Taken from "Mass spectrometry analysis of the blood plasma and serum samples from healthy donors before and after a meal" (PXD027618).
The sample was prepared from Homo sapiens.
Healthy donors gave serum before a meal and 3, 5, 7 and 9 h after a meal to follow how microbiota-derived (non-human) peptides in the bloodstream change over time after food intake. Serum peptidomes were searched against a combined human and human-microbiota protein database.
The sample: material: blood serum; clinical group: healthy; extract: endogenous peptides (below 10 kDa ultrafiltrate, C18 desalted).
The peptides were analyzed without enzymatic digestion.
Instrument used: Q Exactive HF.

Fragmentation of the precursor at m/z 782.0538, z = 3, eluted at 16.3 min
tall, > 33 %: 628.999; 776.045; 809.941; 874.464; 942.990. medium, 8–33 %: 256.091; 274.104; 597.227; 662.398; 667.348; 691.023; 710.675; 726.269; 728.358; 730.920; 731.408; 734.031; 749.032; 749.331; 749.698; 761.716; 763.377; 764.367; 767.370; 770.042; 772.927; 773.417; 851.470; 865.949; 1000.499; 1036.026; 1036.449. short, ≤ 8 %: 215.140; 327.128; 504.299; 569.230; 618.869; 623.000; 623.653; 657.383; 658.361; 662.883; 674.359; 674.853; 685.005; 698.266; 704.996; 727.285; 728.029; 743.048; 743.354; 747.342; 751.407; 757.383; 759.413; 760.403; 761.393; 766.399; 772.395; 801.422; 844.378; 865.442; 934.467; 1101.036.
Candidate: GSEADHEGTHSTKRGHAKSRPV, probability 99%
Modifications: none
Monoisotopic mass: 2343.1428 Da
Precursor mass error: -1.4 ppm
Intensity explained: 54%
Bond coverage: 11 of 21
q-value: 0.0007
Protein's organism: Homo sapiens
Order taken from the database: G1-E3, G8-T9, H10-S11, T12-K13, G15-H16, A17-R20, P21-V22
Assignments: 215.14 [y2+], 256.09 [b3-H2O+], 274.10 [b3+], 327.13 [b4-H2O+], 504.30 [y9++], 569.23 [a6+], 597.23 [b6+], 618.87 [y11++], 691.02 [y19+++], 726.27 [b7+], 730.92 [y13++], 747.34 [b14++], 772.93 [y14-NH3++], 776.05 [prec-H2O+++], 801.42 [y15-NH3++], 809.94 [y15++], 844.38 [b16++], 851.47 [y8+], 865.95 [y16-NH3++], 874.46 [y16++], 934.47 [y17-NH3++], 942.99 [y17++], 1000.50 [y18++], 1036.03 [y19++]